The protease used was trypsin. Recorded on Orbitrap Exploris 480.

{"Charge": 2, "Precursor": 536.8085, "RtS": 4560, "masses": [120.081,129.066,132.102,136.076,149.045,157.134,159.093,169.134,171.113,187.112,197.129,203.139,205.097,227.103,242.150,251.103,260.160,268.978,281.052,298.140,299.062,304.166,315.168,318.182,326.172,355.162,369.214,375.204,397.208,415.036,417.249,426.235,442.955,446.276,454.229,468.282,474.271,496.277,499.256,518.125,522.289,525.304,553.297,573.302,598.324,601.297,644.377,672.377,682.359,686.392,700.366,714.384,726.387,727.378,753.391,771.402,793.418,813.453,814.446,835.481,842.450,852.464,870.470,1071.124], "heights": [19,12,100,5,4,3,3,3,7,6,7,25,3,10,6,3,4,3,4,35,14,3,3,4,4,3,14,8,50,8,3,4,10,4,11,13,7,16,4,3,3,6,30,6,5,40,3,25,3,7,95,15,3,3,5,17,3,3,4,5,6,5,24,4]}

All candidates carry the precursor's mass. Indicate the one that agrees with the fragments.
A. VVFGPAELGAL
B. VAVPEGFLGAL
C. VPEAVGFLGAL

C

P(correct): 90%
Fragment matches:
| m/z | ion |
|---|---|
| 132.102 | y1 +L |
| 203.139 | y2 +A |
| 260.160 | y3 +G |
| 197.129 | b2 +VP |
| 326.172 | b3 +E |
| 397.208 | b4 +A |
| 496.277 | b5 +V |
| 553.297 | b6 +G |
| 700.366 | b7 +F |
| 813.453 | b8 +L |
| 870.470 | b9 +G |
| 242.150 | y3-18 |
| 682.359 | b7-18 |
| 852.464 | b9-18 |
| 169.134 | a2 |
| 369.214 | a4 |
| 468.282 | a5 |
| 525.304 | a6 |
| 129.066 | int(GA) |
| 171.113 | int(AV) |
| 205.097 | int(GF) |
| 227.103 | int(PE) |
| 298.140 | int(PEA) |
| 304.166 | int(VGF) |
| 318.182 | int(GFL) |
| 375.204 | int(AVGF) |
| 417.249 | int(VGFL) |
| 454.229 | int(PEAVG) |
| 601.297 | int(PEAVGF) |
| 120.081 | Imm-F |